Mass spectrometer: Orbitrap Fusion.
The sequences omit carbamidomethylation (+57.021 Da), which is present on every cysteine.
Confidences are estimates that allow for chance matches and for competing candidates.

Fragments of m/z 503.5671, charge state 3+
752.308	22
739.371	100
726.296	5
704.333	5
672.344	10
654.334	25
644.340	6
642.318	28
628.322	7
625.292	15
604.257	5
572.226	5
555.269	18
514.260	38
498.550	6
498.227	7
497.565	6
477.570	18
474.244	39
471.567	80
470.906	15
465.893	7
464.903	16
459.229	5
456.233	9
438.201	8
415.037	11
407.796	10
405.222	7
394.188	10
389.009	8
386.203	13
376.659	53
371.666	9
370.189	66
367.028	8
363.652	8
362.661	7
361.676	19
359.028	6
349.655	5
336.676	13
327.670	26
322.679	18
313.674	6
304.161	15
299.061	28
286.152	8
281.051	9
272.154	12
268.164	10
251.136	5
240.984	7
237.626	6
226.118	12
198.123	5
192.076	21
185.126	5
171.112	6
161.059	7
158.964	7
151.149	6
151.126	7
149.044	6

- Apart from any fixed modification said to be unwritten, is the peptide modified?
  Yes: a heavy SILAC label on R2, phosphorylation on S4 and a heavy SILAC label on R12.

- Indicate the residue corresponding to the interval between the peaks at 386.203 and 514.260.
  The gap comes to 128.057. The residue that fits is glutamine (Q), residue mass 128.059.

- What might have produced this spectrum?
  TR(+10)HS(ph)PTPQQSNR(+10) 99%

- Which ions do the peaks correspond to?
  m/z 185.13: y_1
m/z 386.20: y_3
m/z 514.26: y_4
m/z 642.32: y_5
m/z 739.37: y_6
m/z 370.19: y_6++
m/z 268.16: b_2
m/z 405.22: b_3
m/z 572.23: b_4
m/z 498.23: b_8++
m/z 625.29: y_5-NH3
m/z 361.68: y_6-NH3++
m/z 251.14: b_2-NH3
m/z 474.24: b_4-H3PO4
m/z 237.63: b_4-H3PO4++
m/z 286.15: b_5-H3PO4++
m/z 672.34: b_6-H3PO4
m/z 752.31: b_6-H2O
m/z 336.68: b_6-H3PO4++
m/z 376.66: b_6-H2O++
m/z 470.91: prec-H3PO4+++
m/z 497.57: prec-H2O+++
m/z 198.12: PQ-CO internal
m/z 226.12: PQ internal

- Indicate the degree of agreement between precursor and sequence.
  Referenced to the computed m/z of 503.5671, the error is -0.1 ppm.

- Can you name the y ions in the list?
  y1, y3, y4, y5 and y6.

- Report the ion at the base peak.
  The m/z 739.371 peak is y_6, meaning the last 6 residues (PQQSNR), charge 1+.

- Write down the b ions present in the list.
  b2, b3, b4 and b8.